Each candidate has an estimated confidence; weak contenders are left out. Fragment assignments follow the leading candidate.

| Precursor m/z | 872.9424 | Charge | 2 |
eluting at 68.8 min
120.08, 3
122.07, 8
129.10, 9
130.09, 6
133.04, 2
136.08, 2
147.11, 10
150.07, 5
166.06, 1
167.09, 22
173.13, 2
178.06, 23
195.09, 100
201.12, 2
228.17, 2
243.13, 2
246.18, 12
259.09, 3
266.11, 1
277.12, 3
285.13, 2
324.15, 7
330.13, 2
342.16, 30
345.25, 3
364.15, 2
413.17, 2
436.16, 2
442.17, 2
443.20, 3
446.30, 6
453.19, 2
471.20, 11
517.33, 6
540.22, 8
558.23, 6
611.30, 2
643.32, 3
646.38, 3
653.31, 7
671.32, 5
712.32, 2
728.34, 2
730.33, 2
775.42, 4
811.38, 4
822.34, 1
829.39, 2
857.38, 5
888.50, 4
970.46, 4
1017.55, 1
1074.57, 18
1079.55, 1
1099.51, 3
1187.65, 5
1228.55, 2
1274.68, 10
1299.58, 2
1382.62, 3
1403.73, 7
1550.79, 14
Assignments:
- y1 +K, 147.11
- y2 +V, 246.18
- y3 +V, 345.25
- y4 +T, 446.30
- y5 +A, 517.33
- y6 +E, 646.38
- y7 +E, 775.42
- y8 +I, 888.50
- y9 +E, 1017.55
- y10 +G, 1074.57
- y11 +I, 1187.65
- y12 +S, 1274.68
- y13 +E, 1403.73
- y14 +F, 1550.79
- b2 +GH, 195.09
- b3 +F, 342.16
- b4 +E, 471.20
- b5 +S, 558.23
- b6 +I, 671.32
- b7 +G, 728.34
- b8 +E, 857.38
- b9 +I, 970.46
- b10 +E, 1099.51
- b11 +E, 1228.55
- b12 +A, 1299.58
- y1-H2O, 129.10
- y1-NH3, 130.09
- y2-H2O, 228.17
- b3-H2O, 324.15
- b4-H2O, 453.19
- b5-H2O, 540.22
- b6-H2O, 653.31
- b13-H2O, 1382.62
- a2, 167.09
- a4, 443.20
- a6, 643.32
- internal-SI-CO, 173.13
- internal-SI, 201.12
- internal-EI, 243.13
- internal-EE, 259.09
- internal-FE, 277.12
- internal-HF, 285.13
- internal-EEA, 330.13
- internal-FES, 364.15
- imm(F), 120.08
Peptide: GHFESIGEIEEATVVK
ID confidence: 0.99
Precursor mass error: +1.3 ppm
Matched intensity: 85%
Backbone bonds with an ion: 14 of 15
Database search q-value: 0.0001
Observed mass: 1743.870 Da

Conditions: Cleaved with trypsin. The instrument in this experiment was Q Exactive.